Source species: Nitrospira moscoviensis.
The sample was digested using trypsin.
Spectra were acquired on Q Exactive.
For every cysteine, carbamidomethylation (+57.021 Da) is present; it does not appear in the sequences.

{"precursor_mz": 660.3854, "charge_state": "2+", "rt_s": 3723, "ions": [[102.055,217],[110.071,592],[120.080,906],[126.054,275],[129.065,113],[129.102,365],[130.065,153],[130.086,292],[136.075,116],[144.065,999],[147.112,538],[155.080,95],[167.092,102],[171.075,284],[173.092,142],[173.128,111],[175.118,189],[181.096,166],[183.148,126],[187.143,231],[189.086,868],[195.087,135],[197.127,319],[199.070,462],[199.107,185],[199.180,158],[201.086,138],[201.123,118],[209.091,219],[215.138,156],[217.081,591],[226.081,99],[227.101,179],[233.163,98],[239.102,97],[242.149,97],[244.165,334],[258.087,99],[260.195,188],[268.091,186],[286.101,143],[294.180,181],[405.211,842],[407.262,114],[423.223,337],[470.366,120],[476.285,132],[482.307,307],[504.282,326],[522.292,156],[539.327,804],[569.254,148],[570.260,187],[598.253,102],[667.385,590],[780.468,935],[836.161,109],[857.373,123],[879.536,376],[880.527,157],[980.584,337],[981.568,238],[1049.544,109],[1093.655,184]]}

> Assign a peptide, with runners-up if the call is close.
EPLTVLQGPPLR
Est. probability: 99%

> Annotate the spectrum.
780.47 (y7); 539.33 (y5); 667.39 (y6); 879.54 (y8); 423.22 (b4-H2O); 980.58 (y9); 482.31 (y4); 209.09 (b2-H2O); 102.06 (a1); 175.12 (y1); 199.11 (a2); 227.10 (b2); 522.29 (b5-H2O)

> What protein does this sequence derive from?
N-acetyltransferase domain-containing protein (NITMOv2_1961, A0A0K2GBQ2), residues 140 to 151.